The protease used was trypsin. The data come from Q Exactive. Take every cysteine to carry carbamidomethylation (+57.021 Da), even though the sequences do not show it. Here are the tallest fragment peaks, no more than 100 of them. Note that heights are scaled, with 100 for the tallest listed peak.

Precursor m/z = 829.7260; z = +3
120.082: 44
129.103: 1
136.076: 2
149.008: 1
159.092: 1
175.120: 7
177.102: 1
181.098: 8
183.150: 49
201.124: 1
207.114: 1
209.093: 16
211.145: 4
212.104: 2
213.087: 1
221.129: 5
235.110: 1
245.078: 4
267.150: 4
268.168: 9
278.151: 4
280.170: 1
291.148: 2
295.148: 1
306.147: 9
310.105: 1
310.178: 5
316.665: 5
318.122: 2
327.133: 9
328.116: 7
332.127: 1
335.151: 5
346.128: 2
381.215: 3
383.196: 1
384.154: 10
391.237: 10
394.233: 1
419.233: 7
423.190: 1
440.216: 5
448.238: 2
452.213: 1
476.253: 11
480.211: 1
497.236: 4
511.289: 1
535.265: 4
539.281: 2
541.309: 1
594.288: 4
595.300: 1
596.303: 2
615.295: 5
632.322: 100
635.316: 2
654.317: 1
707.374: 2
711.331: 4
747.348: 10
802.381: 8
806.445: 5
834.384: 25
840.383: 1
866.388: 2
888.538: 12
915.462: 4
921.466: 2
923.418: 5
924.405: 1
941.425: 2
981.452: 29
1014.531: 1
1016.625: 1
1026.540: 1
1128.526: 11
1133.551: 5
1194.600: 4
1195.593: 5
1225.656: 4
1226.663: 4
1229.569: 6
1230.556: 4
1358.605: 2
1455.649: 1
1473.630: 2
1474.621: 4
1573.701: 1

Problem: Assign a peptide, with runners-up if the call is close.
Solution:
1) [Gln->pyro-Glu]-QPPIGPNDLVDETFFSDPSLCR	99%

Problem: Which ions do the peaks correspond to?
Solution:
175.120 y1
335.151 y2
448.238 y3
535.265 y4
632.322 y5
316.665 y5++
747.348 y6
834.384 y7
981.452 y8
1128.526 y9
1229.569 y10
615.295 y10++
1358.605 y11
1473.630 y12
209.093 b2
306.147 b3
419.233 b4
476.253 b5
802.381 b8
915.462 b9
1014.531 b10
318.122 y2-NH3
181.098 a2
278.151 a3
391.237 a4
183.150 internal PI-CO
201.124 internal SL
207.114 internal FS-CO
211.145 internal PI
212.104 internal PN
213.087 internal DP
235.110 internal FS
245.078 internal DE
267.150 internal FF-CO
268.168 internal PIG
295.148 internal FF
327.133 internal PND
328.116 internal DET-H2O
346.128 internal DET
384.154 internal GPND
440.216 internal PNDL
594.288 internal PIGPND
654.317 internal PNDLVD
120.082 Imm-F

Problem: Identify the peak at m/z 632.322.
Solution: Assignment for m/z 632.322: y5, i.e. the last 5 residues (PSLCR), charge 1+.

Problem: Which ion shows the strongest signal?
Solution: m/z 632.322 is y5: the last 5 residues (PSLCR), charge 1+.